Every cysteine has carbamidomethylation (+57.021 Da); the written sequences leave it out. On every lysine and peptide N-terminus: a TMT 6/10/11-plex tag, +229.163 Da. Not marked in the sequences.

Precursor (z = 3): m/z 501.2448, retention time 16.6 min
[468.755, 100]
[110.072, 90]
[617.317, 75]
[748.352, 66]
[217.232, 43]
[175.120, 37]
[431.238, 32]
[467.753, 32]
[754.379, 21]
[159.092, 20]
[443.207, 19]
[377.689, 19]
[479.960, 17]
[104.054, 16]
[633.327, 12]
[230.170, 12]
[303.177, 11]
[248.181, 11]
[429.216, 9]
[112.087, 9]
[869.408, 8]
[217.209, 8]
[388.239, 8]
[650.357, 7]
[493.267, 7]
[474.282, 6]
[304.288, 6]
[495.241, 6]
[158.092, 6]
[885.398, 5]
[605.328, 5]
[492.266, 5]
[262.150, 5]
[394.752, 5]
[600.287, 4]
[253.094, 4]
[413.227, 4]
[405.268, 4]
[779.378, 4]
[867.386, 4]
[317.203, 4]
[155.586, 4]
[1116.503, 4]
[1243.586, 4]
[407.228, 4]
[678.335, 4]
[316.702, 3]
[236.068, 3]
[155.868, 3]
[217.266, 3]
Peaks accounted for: y(1) = 175.120; y(2) = 303.177; y(3) = 431.238; y(4) = 617.317; y(5) = 754.379; y(5)^2 = 377.689; y(6) = 869.408; b(1) = 317.203; b(2) = 388.239; b(4) = 633.327; b(5) = 748.352; b(6) = 885.398; b(6)^2 = 443.207; b(8)^2 = 600.287; y(1)-NH3 = 158.092; y(3)-H2O = 413.227; b(6)-H2O = 867.386; a(3) = 474.282; a(4) = 605.328; prec-H2O^3 = 495.241; internal-DH = 253.094; imm. M = 104.054; imm. H = 110.072; imm. R-NH3 = 112.087; imm. W = 159.092; intact tag = 230.170
Best candidate: SANMDHWQQR
Posterior probability: 99%
Molecular formula: C60[13C]4H97N20[15N]O19S
Precursor error: +2.1 ppm
Intensity explained: 63%
Bond coverage: 8 of 9
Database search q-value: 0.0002
Source protein: Methionine adenosyltransferase 2 subunit beta (Mat2b, Q5U2R0)
Residues: 210-219
Stretches of unproven order: N3-M4

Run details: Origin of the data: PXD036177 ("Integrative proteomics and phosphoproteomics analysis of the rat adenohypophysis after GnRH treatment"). The sample comes from Rattus norvegicus. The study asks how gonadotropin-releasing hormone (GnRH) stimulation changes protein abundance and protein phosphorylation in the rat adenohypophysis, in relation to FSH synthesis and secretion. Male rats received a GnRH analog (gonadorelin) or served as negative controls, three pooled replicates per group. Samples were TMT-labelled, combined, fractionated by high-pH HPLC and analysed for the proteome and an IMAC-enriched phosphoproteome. Adenohypophysis lysed in 8 M urea, reduced, alkylated, trypsin digested, TMT labelled, high-pH reverse-phase fractionated, IMAC phosphopeptide enrichment; EASY-nLC 1200 nanoLC coupled to Q Exactive HF-X, DDA, MaxQuant. Sample details: material: adenohypophysis; multiplexed conditions: negative control and GnRH (gonadorelin) treated. Protein cleavage by trypsin. The fragmentation method was HCD.